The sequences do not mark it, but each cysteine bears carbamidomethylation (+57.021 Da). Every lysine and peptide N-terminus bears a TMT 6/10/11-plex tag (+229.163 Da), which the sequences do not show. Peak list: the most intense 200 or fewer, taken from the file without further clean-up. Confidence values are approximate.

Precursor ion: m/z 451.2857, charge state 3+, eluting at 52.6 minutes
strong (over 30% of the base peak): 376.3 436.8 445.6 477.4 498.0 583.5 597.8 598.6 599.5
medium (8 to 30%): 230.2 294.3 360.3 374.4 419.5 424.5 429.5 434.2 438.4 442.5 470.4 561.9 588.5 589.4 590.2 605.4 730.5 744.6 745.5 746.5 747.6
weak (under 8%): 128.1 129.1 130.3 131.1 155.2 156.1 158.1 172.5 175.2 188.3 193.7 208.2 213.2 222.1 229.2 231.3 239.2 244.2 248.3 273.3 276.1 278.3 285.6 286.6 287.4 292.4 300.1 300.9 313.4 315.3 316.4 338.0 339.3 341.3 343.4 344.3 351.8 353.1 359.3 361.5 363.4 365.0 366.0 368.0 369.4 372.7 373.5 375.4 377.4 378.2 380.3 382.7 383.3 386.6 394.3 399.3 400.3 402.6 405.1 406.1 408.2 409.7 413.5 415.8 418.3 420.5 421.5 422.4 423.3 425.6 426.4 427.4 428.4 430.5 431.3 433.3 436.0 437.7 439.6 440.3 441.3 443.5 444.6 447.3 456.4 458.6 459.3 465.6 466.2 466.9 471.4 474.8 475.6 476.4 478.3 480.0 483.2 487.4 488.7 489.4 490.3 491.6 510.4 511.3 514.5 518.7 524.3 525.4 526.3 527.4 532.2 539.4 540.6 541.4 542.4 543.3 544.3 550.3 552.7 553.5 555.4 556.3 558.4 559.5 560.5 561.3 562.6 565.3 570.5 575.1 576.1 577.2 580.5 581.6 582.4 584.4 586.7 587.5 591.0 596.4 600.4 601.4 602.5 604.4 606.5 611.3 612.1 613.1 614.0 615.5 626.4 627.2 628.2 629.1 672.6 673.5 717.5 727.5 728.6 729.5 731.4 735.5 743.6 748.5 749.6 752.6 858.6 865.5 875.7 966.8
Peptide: RTLFQTK [99%]
Theoretical neutral mass: 1350.8389 Da
Intensity explained: 25%
Cleavages seen: 5 of 6
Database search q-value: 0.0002
Protein: CTP synthase 1 (CTPS1, P17812)
Taxon: Homo sapiens
Neutral mass: 1350.835 Da
Order taken from the database: R1-T2
Fragment annotation: b4²⁺ at 374.4; y1 at 376.3; y1 isotope at 377.4; y5-H2O²⁺ at 424.5; b5-H2O²⁺ at 429.5; b5²⁺ at 438.4; prec-H2O³⁺ at 445.6; b2-NH3 at 470.4; b2-NH3 isotope at 471.4; y2 at 477.4; y2 isotope at 478.3; b3-NH3 at 583.5; b3-NH3 isotope at 584.4; y3-NH3 at 588.5; y3 at 605.4; y3 isotope at 606.5; b4-NH3 at 730.5; b4-NH3 isotope at 731.4; y4 at 752.6; y5 at 865.5

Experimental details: organism=Homo sapiens. Peptides were generated by digestion with trypsin. Instrument used: Orbitrap Fusion Lumos. Fragmentation used: CID. Expect fragment mass errors of up to 0.5 m/z.